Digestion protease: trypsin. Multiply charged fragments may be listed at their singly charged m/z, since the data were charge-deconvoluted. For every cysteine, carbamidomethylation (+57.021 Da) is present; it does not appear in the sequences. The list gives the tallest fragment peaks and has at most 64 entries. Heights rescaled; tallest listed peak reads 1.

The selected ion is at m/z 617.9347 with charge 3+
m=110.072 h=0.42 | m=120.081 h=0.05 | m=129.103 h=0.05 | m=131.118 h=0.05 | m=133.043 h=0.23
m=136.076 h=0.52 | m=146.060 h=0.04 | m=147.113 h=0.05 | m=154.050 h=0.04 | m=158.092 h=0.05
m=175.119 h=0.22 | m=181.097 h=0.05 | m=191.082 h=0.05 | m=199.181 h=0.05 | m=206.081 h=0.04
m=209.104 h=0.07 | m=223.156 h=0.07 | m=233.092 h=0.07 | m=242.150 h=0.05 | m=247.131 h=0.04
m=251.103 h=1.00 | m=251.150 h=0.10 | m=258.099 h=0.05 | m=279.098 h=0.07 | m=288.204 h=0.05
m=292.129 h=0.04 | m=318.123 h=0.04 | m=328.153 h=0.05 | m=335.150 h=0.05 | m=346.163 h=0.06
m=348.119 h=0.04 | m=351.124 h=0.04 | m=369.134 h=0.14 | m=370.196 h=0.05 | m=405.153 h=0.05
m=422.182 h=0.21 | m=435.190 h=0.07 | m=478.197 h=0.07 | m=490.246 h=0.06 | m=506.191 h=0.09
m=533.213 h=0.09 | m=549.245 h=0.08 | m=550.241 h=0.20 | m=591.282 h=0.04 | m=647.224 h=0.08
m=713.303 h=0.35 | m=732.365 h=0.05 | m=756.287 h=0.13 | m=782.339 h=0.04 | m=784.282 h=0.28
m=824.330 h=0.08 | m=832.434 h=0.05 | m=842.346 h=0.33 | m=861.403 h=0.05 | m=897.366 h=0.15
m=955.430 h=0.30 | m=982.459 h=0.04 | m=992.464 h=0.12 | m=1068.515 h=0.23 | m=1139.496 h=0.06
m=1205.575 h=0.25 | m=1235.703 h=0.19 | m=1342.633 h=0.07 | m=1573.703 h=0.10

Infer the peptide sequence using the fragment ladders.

Given a precursor m/z of 617.9347 and a charge of 3+, the neutral mass equals 1850.782 Da.

y series, read from the C-terminus, beginning at water plus a proton (19.018):
y1 175.119: +156.101 = R
y2 335.150: +160.031 = C(+57.02)
y3 422.182: +87.032 = S
y4 550.241: +128.059 = Q
y5 713.303: +163.062 = Y
y6 842.346: +129.043 = E
y7 955.430: +113.084 = L/I
y8 1068.515: +113.085 = L/I
y9 1205.575: +137.060 = H
y10 1342.633: +137.058 = H
y12 1573.703: +231.070 = a gap that could be A + C(+57.02)
The last y ion falls 278.09 short of MH+, which corresponds to a gap that could be D + Y, or M + M(+15.99)

b series (read from the N-terminus; start 1.007, a proton):
b2 279.098: +278.091 = a gap that could be D + Y, or F + M, or M + M(+15.99)
b? 647.224: +368.126 = a stretch that the mass alone does not identify
b? 784.282: +137.058 = H
b? 897.366: +113.084 = L/I
b? 1139.496: +242.130 = a gap that could be E + L/I, or K + N

Putting the steps together: <gap 278.091><gap 231.070>HHLLEYQSCR. This is not a full sequence. Mass does not tell L from I, so L stands for either.

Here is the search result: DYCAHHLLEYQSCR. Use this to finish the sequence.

- DY: calculated 278.090, observed 278.091
- C[Carbamidomethyl]A: calculated 231.068, observed 231.070
Calculated mass 1850.783 Da; observed 1850.782 Da.

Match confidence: 99%
Peak labels: immonium H at 110.072, immonium C(cam) at 133.043, immonium Y at 136.076, y1-NH3+ at 158.092, y1+ at 175.119, int(AH) at 209.104, int(HL-CO) at 223.156, a2+ at 251.103, int(HL) at 251.150, b2+ at 279.098, int(YQ) at 292.129, y2-NH3+ at 318.123, y2+ at 335.150, int(AHH) at 346.163, int(CAH) at 369.134, y3-NH3+ at 405.153, y3+ at 422.182, int(CAHH) at 506.191, y4-NH3+ at 533.213, y4+ at 550.241, b5+ at 647.224, y5+ at 713.303, a6+ at 756.287, b6+ at 784.282, y6-H2O+ at 824.330, y6+ at 842.346, b7+ at 897.366, y7+ at 955.430, y8+ at 1068.515, b9+ at 1139.496, y9+ at 1205.575, y10+ at 1342.633, y12+ at 1573.703